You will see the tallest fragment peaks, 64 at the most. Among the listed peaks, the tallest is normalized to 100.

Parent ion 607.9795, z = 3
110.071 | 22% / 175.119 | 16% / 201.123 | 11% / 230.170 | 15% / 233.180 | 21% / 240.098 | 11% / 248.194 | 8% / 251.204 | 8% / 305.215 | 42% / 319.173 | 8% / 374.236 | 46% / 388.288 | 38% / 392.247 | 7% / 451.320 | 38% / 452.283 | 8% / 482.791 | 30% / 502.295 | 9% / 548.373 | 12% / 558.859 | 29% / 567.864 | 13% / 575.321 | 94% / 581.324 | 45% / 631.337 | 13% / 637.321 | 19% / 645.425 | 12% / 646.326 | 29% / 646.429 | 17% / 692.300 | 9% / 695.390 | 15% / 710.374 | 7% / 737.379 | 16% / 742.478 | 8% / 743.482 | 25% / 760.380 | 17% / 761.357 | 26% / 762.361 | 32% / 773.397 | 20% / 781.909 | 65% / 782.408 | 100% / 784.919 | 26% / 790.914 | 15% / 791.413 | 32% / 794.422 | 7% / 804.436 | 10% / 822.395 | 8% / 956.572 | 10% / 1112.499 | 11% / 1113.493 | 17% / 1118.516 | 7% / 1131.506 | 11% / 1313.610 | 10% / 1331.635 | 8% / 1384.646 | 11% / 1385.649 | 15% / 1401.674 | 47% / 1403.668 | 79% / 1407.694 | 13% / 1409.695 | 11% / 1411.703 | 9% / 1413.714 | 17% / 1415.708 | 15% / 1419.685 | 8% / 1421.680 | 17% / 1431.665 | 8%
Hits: {"(tmtpro)-S(ph)QEELREDK(tmtpro)": "99%"}
Molecular formula: C61[13C]14H127N16[15N]4O29P
Calculated mass: 1820.9167 Da
Bonds covered: 3 of 8
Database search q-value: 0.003
Source protein: Afadin (AFDN, P55196)
Order not shown by the fragments: S1-E4, L5-R6, E7-D8
Annotation: 451.320: y1, 695.390: y3, 482.791: y5(2+), 502.295: b2-98, 631.337: b3-98, 760.380: b4-98, 637.321: b8-98(2+), 575.321: p-98(3+), 305.215: tag ion

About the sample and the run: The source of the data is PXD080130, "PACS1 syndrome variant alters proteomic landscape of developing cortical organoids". This one is from Homo sapiens. Recorded for this sample: material: cortical organoids. Enzyme: trypsin. Fragmentation was carried out by HCD, with Orbitrap Fusion Lumos as the instrument.